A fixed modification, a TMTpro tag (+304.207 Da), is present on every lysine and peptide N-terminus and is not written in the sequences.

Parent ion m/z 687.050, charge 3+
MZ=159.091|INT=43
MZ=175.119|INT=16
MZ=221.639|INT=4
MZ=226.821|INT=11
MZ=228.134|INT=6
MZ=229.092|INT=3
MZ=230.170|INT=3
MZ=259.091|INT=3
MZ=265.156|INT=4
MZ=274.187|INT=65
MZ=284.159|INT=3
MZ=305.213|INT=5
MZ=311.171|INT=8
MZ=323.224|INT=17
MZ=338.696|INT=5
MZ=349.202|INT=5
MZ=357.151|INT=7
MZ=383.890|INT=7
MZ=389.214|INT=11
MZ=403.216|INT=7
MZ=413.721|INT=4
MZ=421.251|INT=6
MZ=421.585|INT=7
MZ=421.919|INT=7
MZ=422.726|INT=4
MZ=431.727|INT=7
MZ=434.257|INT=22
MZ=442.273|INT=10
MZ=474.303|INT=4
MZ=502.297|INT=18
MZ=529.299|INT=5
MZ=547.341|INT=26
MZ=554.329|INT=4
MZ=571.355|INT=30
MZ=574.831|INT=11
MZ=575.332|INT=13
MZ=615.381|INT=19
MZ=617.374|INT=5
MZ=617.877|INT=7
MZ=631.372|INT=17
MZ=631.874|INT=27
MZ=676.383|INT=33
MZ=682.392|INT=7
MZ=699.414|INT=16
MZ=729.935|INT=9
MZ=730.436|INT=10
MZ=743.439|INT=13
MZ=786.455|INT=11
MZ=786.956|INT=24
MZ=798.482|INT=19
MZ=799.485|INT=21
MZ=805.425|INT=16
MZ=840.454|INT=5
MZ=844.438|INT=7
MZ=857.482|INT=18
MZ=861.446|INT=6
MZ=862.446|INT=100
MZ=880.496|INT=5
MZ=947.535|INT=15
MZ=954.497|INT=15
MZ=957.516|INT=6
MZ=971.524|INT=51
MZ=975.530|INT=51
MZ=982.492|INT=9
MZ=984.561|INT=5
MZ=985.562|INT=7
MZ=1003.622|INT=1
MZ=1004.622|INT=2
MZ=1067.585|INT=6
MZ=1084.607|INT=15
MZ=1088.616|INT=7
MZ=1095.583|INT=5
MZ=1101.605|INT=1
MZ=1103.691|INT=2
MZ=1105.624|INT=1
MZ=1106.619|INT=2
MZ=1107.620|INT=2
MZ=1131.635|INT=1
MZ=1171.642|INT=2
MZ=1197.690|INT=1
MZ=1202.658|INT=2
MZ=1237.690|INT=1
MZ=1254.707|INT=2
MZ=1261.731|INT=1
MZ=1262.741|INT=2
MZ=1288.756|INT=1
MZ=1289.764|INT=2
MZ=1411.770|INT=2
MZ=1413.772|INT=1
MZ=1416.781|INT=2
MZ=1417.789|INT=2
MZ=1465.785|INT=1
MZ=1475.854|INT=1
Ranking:
- EIEEGLINNQILDVR, 0.99
Modifications: only the fixed ones
Intensity explained: 55%
Bond coverage: 14 of 14
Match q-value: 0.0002
Observed mass: 2058.128 Da
Peak identities: y1 at 175.119, int. IN at 228.134, int. NN at 229.092, int. EE at 259.091, y2 at 274.187, intact tag at 305.213, int. NNQ at 357.151, y3 at 389.214, b1 at 434.257, y4 at 502.297, b2 at 547.341, y5 at 615.381, b3 at 676.383, y6 at 743.439, b4 at 805.425, y7-NH3 at 840.454, b5-H2O at 844.438, y7 at 857.482, b5 at 862.446, a6 at 947.535, y8-NH3 at 954.497, b6-H2O at 957.516, y8 at 971.524, b6 at 975.530, y9-NH3 at 1067.585, y9 at 1084.607, b7 at 1088.616, y10 at 1197.690, b8 at 1202.658, y11-NH3 at 1237.690, y11 at 1254.707

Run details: The protease here was trypsin. MS instrument: Orbitrap Fusion Lumos.